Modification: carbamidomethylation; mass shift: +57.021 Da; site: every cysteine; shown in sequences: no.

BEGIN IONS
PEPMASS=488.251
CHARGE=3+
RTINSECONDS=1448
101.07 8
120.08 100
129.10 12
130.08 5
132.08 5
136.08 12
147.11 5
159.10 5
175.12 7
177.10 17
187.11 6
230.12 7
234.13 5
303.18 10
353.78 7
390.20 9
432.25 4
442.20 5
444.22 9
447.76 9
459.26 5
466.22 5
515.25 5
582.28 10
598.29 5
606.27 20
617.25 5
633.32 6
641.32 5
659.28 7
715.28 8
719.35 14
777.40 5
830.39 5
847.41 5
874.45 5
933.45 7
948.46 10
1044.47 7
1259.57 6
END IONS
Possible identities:
1. ASVSGLTQISENEK | 90%
Chemical formula: C60H103N17O25
Monoisotopic mass: 1461.7311 Da
Share of listed intensity explained: 24%
Bonds covered: 6 of 13
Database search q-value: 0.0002
Protein: UTP--glucose-1-phosphate uridylyltransferase (E5676_scaffold451G001650, A0A5D3BPF1)
Protein positions: 20-33
Residues the ladder does not order: A1-L6, S10-E11, N12-E13
Fragment ions: 101.07 immonium Q; 129.10 y1-H2O; 147.11 y1; 390.20 y3; 466.22 y8-NH3++; 606.27 y5; 719.35 y6; 830.39 y7-NH3; 847.41 y7; 948.46 y8

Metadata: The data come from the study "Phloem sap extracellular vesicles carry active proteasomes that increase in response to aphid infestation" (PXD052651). Biological source: Cucumis melo var. momordica. Recorded for this sample: material: phloem sap extracellular vesicles. Protease: trypsin. The instrument used was TripleTOF 5600.